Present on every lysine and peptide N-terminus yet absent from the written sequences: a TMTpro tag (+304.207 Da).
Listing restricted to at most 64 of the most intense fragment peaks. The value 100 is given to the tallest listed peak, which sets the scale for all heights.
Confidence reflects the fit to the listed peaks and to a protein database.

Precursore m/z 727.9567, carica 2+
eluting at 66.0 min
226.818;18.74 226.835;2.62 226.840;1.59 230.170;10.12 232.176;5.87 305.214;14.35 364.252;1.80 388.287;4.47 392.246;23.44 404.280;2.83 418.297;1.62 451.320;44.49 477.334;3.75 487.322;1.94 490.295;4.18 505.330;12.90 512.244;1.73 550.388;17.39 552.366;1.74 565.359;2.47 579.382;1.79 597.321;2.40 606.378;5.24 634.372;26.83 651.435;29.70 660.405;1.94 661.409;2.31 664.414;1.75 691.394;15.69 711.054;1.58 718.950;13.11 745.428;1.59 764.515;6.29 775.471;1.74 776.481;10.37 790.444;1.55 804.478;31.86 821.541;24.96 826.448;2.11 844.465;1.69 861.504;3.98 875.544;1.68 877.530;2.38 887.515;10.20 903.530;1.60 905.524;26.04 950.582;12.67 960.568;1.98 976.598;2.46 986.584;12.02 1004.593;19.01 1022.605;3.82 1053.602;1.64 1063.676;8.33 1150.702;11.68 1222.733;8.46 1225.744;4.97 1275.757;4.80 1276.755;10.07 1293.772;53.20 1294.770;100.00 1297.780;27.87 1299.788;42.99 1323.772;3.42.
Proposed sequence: SLEGLTVK (prob. 99%)
Elemental formula: C53[13C]14H117N11[15N]4O19
Error: -0.9 ppm
Explained intensity: 51%
Bond coverage: 7 of 7
Protein: Two-component response regulator (Bd2402, Q6MKI8)
Location: 348-355
Species: Bdellovibrio bacteriovorus
Observed mass: 1453.899 Da
Stretches of unproven order: none
Ions assigned: y1 = 451.320, b5 = 804.478, y3 = 651.435, b3 = 634.372, b6 = 905.524, y5 = 821.541, b1 = 392.246, b7 = 1004.593, y2 = 550.388, b4 = 691.394, cleaved tag = 305.214, precursor-H2O++ = 718.950, b2 = 505.330, y6 = 950.582, b7-H2O = 986.584, a5 = 776.481, b6-H2O = 887.515, y7 = 1063.676, y4 = 764.515, a3 = 606.378, a2 = 477.334, a7 = 976.598, a6 = 877.530, b2-H2O = 487.322, a1 = 364.252

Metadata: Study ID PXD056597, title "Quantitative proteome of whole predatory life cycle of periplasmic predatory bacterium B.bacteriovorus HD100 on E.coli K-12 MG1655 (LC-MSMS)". Organism(s): Bdellovibrio bacteriovorus HD100. Experimental condition: strain: HD100 and K-12 MG1655; material: cell pellet; genotype: wild type; medium: Ca/HEPES buffer. Digestion was done with trypsin. The experiment used Orbitrap Fusion Lumos as its mass spectrometer.